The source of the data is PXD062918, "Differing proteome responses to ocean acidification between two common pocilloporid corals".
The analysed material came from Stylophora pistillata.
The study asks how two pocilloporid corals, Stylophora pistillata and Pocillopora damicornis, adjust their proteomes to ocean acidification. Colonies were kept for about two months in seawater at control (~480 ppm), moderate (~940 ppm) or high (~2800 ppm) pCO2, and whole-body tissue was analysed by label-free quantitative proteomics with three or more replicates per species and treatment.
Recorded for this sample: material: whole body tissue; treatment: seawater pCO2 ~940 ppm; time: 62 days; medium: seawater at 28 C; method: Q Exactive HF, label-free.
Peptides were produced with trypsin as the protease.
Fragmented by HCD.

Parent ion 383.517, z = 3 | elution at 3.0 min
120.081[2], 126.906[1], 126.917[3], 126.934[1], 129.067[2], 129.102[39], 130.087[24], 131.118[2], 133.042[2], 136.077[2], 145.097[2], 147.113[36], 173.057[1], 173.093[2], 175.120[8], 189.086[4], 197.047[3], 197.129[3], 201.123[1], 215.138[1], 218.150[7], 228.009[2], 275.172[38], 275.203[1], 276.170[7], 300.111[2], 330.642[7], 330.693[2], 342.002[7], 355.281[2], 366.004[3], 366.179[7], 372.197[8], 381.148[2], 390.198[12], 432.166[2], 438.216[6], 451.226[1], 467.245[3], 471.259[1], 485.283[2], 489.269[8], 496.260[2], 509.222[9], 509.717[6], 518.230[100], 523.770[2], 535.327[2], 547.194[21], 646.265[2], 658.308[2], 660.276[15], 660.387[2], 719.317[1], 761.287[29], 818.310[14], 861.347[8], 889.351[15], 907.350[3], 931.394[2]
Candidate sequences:
1. IC[Carbamidomethyl]RDDVDGAK 0.99
Modifications: carbamidomethylation on C2 | Chemical formula: C45H77N15O18S | Theoretical neutral mass: 1147.5292 Da | Cleavages seen: 8 of 9 | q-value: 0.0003 | Source protein: UPF0577 protein KIAA1324-like (AWC38_SpisGene5271, A0A2B4SJ47) | Organism: Stylophora pistillata | Precursor neutral mass: 1147.529 Da | Residues the ladder does not order: none
Interpreted peaks: y9^2 (518.230) | y1-H2O (129.102) | y3 (275.172) | y1 (147.113) | y1-NH3 (130.087) | int(C[Carbamidomethyl]RDD) (547.194) | b5 (660.276) | y4 (390.198) | y9-H2O^2 (509.222) | y5 (489.269) | b5^2 (330.642) | y2 (218.150) | y8^2 (438.216) | y9-NH3^2 (509.717) | int(C[Carbamidomethyl]RD) (432.166) | imm. C(cam) (133.042) | int(GA) (129.067) | b8 (931.394) | y5-H2O (471.259) | y7 (719.317) | int(DG) (173.057) | y2-NH3 (201.123)